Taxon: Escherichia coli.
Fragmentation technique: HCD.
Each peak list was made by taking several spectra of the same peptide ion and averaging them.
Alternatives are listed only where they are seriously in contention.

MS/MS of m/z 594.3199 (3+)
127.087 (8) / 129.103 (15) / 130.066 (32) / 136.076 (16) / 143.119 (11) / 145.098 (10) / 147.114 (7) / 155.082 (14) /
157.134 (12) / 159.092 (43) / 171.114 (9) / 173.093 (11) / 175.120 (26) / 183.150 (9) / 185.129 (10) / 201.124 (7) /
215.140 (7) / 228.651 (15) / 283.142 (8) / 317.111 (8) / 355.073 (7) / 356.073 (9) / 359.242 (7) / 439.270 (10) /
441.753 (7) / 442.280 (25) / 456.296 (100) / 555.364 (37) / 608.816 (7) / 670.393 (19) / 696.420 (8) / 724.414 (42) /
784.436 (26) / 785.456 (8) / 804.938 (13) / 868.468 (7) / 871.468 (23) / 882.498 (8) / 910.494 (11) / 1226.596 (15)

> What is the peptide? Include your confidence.
* ATLRPGQWSNDVPALR (firm, 99%)

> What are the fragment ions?
a2 (145.10), b2-18 (155.08), internal AL-28 (157.13), immonium W (159.09), b2 (173.09), y1 (175.12), internal AL (185.13), internal TL (215.14), y4(2+) (228.65), internal PGQ (283.14), internal SND (317.11), y3 (359.24), y4-17 (439.27), b4 (442.28), y4 (456.30), y5 (555.36), y6 (670.39), a7 (696.42), b7 (724.41), y7 (784.44), y14(2+) (804.94), y8 (871.47), a8 (882.50), b8 (910.49), b11 (1226.60)

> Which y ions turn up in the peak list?
y1, y3, y4, y5, y6, y7, y8 and y14.

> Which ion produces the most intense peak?
m/z 456.296 represents y4, namely the last 4 residues (PALR), charge 1+.

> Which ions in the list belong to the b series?
b2, b4, b7, b8 and b11.

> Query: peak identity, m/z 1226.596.
The peak at m/z 1226.596 is b11: the first 11 residues (ATLRPGQWSND), charge 1+.